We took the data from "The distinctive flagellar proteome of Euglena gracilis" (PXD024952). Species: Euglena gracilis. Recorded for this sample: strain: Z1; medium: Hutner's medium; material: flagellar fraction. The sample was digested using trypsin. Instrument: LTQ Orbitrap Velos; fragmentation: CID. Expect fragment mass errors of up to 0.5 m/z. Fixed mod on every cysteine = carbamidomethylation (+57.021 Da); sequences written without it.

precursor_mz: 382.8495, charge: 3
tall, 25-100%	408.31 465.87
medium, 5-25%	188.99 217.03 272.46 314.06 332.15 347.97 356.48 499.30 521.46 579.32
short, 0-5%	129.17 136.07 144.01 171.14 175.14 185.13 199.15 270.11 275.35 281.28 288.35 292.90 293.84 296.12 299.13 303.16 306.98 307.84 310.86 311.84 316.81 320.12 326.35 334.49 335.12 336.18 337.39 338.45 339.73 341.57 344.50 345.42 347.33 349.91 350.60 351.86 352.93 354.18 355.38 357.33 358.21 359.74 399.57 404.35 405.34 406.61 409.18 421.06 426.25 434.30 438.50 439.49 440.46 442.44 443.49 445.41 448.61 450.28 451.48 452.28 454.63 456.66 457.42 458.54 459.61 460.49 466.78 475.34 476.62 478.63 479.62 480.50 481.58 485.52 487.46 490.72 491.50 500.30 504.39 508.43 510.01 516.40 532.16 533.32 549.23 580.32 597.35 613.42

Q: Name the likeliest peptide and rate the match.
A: DTDPNCLRR
Certainty: 0.99

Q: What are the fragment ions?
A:
188.99,a2
217.03,b2
314.06,b3-H2O or y2-NH3
332.15,b3
408.31,y6++
465.87,y7++
516.40,y8++

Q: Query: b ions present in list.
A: b2 and b3.